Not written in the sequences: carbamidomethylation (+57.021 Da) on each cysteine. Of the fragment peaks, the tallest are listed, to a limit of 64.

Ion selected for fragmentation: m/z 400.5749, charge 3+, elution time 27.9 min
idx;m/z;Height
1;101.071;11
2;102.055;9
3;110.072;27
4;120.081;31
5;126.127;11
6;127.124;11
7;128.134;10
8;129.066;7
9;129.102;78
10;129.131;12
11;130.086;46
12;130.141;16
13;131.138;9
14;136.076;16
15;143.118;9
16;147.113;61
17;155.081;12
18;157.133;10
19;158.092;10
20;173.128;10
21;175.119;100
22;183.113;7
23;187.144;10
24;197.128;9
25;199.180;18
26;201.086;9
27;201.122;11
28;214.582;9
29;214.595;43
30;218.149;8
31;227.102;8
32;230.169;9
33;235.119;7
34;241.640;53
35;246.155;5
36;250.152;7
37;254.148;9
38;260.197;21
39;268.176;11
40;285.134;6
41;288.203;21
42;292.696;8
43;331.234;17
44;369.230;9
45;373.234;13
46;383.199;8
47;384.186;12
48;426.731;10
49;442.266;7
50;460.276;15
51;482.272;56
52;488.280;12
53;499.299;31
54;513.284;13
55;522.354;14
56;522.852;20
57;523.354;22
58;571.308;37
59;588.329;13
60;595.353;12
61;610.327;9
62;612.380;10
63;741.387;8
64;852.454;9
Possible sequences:
#1 KRVDIQEALK (prob. 0.99)
Formula: C52H94N16O16
Precursor error: -0.4 ppm
Backbone bonds with an ion: 6 of 9
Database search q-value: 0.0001
Measured neutral mass: 1198.703 Da
Order not fixed by the main ion series: K1-D4
Fragment matches: imm. Q (101.071), imm. E (102.055), y1-H2O (129.102), y1-NH3 (130.086), y1 (147.113), b4-NH3 2+ (241.640), b4 2+ (250.152), y2 (260.197), b2-NH3 (268.176), y3 (331.234), b7-NH3 2+ (426.731), y4-H2O (442.266), y4 (460.276), b4-NH3 (482.272), b4 (499.299), y5-NH3 (571.308), b5-NH3 (595.353), b5 (612.380), b7-NH3 (852.454)

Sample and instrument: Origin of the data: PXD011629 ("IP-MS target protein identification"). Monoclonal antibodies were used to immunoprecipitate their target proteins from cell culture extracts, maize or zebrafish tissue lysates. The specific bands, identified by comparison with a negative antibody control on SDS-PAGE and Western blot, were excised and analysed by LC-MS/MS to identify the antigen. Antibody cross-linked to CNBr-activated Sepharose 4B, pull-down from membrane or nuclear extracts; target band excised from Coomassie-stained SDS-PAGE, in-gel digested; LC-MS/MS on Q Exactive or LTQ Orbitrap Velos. Experimental condition: material: SDS-PAGE gel band of immunoprecipitate; treatment: immunoprecipitation with monoclonal antibody; extract: antibody pull-down, in-gel digest. Proteins were cut into peptides with trypsin. Precursor fragmentation: HCD.